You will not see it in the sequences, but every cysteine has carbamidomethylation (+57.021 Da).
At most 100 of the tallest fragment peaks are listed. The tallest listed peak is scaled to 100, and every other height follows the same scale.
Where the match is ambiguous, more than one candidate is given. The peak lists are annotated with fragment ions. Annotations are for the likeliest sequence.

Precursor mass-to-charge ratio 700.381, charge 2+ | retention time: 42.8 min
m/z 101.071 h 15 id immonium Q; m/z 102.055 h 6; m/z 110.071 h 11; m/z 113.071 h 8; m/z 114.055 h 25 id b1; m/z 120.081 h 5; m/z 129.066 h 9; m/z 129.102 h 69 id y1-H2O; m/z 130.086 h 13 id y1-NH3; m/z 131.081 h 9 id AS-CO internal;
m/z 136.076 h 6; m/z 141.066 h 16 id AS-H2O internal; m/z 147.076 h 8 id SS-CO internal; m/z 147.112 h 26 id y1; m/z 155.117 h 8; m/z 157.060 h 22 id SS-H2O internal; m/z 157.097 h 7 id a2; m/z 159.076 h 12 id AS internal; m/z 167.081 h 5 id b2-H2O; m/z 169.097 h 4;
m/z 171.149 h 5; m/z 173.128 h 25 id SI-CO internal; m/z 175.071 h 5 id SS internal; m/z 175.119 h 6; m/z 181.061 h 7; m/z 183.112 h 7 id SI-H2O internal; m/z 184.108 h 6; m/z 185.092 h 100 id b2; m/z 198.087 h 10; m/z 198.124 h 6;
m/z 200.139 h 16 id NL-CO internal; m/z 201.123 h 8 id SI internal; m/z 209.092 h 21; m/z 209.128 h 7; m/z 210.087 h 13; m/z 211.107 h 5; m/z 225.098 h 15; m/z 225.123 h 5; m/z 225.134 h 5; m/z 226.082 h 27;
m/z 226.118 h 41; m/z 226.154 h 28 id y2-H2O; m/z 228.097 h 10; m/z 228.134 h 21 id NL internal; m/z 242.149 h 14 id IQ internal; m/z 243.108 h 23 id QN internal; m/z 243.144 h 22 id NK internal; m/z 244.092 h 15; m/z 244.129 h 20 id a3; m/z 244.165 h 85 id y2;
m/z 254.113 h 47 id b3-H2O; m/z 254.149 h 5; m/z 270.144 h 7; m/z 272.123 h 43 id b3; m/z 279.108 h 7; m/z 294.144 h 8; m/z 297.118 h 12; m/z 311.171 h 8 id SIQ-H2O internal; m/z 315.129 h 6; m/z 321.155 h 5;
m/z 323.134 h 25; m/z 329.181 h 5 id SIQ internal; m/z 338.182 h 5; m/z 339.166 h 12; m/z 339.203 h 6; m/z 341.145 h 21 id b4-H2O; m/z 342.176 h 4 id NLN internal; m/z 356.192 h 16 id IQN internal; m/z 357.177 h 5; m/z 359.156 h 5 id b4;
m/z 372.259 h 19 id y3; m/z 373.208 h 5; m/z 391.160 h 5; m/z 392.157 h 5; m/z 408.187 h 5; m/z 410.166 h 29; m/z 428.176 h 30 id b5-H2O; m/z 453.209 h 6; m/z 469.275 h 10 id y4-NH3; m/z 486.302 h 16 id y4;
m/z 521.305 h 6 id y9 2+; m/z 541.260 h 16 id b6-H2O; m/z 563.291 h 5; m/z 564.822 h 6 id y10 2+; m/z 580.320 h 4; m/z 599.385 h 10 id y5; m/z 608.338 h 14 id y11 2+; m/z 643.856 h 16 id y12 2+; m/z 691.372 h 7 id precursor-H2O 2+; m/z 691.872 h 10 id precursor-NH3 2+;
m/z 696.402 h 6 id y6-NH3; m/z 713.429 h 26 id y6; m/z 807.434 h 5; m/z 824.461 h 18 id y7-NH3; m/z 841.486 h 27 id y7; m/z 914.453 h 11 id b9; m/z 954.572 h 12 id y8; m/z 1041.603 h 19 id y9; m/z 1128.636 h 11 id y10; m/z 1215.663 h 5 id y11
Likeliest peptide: (ac)-AASSSIQNLNKPK, 0.99
Elemental formula: C59H102N18O21 | Calculated monoisotopic mass: 1398.7467 Da | Share of listed intensity explained: 71% | Neutral mass: 1398.747 Da | Stretches of unproven order: none

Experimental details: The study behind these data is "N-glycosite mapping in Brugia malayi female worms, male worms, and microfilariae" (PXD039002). Source organism: Brugia malayi. The peptides come from proteins digested with trypsin. The instrument in this experiment was Q Exactive; ions were fragmented by HCD.